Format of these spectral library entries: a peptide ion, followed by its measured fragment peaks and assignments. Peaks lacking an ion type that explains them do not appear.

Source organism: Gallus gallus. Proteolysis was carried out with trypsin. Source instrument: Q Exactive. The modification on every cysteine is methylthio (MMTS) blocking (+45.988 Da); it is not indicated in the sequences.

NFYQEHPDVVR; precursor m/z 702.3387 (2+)
m/z: 585.336 Int.: 1000 <y5+>
m/z: 234.124 Int.: 899 <a2+>
m/z: 722.395 Int.: 605 <y6+>
m/z: 851.438 Int.: 533 <y7+>
m/z: 136.076 Int.: 515 <imm Y>
m/z: 1142.560 Int.: 499 <y9+>
m/z: 262.117 Int.: 480 <b2+>
m/z: 979.496 Int.: 470 <y8+>
m/z: 120.081 Int.: 385 <imm F>
m/z: 110.072 Int.: 332 <imm H>
m/z: 425.182 Int.: 293 <b3+>
m/z: 571.784 Int.: 293 <y9++>
m/z: 101.071 Int.: 164 <imm Q>
m/z: 962.475 Int.: 139 <y8-NH3+>
m/z: 481.740 Int.: 137 <y8-NH3++>
m/z: 213.088 Int.: 120 <PD internal>
m/z: 292.130 Int.: 118 <YQ internal>
m/z: 361.701 Int.: 92 <y6++>
m/z: 645.319 Int.: 83 <y10++>
m/z: 833.420 Int.: 73 <y7-H2O+>
m/z: 421.172 Int.: 69 <YQE internal>
m/z: 185.092 Int.: 59 <PD-CO internal>
m/z: 267.108 Int.: 39 <EH internal>
m/z: 350.146 Int.: 35 <HPD internal>
m/z: 245.093 Int.: 33 <b2-NH3+>
ID confidence: near certain

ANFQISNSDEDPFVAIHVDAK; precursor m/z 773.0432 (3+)
m/z: 186.090 Int.: 1000 <b2+>
m/z: 1096.614 Int.: 945 <y10+>
m/z: 120.081 Int.: 723 <imm F>
m/z: 569.304 Int.: 636 <y5+>
m/z: 753.434 Int.: 614 <y7+>
m/z: 218.150 Int.: 425 <y2+>
m/z: 333.157 Int.: 372 <b3+>
m/z: 682.382 Int.: 315 <y6+>
m/z: 548.812 Int.: 270 <y10++>
m/z: 1211.641 Int.: 230 <y11+>
m/z: 461.214 Int.: 203 <b4+>
m/z: 432.245 Int.: 202 <y4+>
m/z: 147.112 Int.: 183 <y1+>
m/z: 999.563 Int.: 172 <y9+>
m/z: 872.415 Int.: 156 <y16++>
m/z: 444.187 Int.: 155 <b4-NH3+>
m/z: 110.072 Int.: 137 <imm H>
m/z: 447.134 Int.: 111 <SDED internal>
m/z: 415.234 Int.: 108 <PFVA internal>
m/z: 322.186 Int.: 104 <AIH internal>
m/z: 574.299 Int.: 102 <b5+>
m/z: 344.197 Int.: 100 <PFV internal>
m/z: 390.180 Int.: 100 <NFQ internal>
m/z: 404.142 Int.: 98 <SNSD internal>
ID confidence: near certain

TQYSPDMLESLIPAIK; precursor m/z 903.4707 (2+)
m/z: 230.114 Int.: 1000 <b2+>
m/z: 428.287 Int.: 753 <y4+>
m/z: 1326.738 Int.: 302 <y12+>
m/z: 136.076 Int.: 203 <imm Y>
m/z: 169.097 Int.: 195 <PA internal>
m/z: 393.178 Int.: 174 <b3+>
m/z: 673.283 Int.: 135 <PDMLES internal>
m/z: 101.071 Int.: 120 <imm Q>
m/z: 147.113 Int.: 112 <y1+>
m/z: 260.197 Int.: 110 <y2+>
m/z: 870.524 Int.: 103 <y8+>
m/z: 541.370 Int.: 102 <y5+>
m/z: 1413.758 Int.: 91 <y13+>
m/z: 344.128 Int.: 90 <PDM internal>
m/z: 202.118 Int.: 85 <a2+>
m/z: 251.103 Int.: 85 <YS internal>
m/z: 586.256 Int.: 75 <PDMLE internal>
m/z: 462.200 Int.: 66 <b4-H2O+>
m/z: 457.213 Int.: 52 <PDML internal>
m/z: 141.103 Int.: 39 <PA-CO internal>
m/z: 292.131 Int.: 31 <QY internal>
m/z: 264.135 Int.: 26 <QY-CO internal>
m/z: 104.053 Int.: 19 <imm M>
ID confidence: near certain

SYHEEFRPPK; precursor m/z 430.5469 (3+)
m/z: 110.072 Int.: 1000 <imm H>
m/z: 120.081 Int.: 915 <imm F>
m/z: 147.113 Int.: 699 <y1+>
m/z: 223.110 Int.: 606 <a2+>
m/z: 136.075 Int.: 409 <imm Y>
m/z: 520.270 Int.: 278 <y8++>
m/z: 902.475 Int.: 204 <y7+>
m/z: 773.423 Int.: 151 <y6+>
m/z: 498.283 Int.: 140 <FRPP internal>
m/z: 644.395 Int.: 122 <y5+>
m/z: 347.180 Int.: 106 <y8+++>
ID confidence: near certain

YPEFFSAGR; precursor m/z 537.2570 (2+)
m/z: 684.345 Int.: 1000 <y6+>
m/z: 136.076 Int.: 844 <imm Y>
m/z: 813.389 Int.: 842 <y7+>
m/z: 120.082 Int.: 534 <imm F>
m/z: 455.725 Int.: 397 <y8++>
m/z: 910.440 Int.: 337 <y8+>
m/z: 261.127 Int.: 204 <b2+>
m/z: 157.107 Int.: 186 <y1-H2O+>
m/z: 233.128 Int.: 179 <a2+>
m/z: 795.377 Int.: 116 <y7-H2O+>
m/z: 374.171 Int.: 104 <PEF internal>
m/z: 102.055 Int.: 102 <imm E>
m/z: 446.719 Int.: 88 <y8-H2O++>
ID confidence: near certain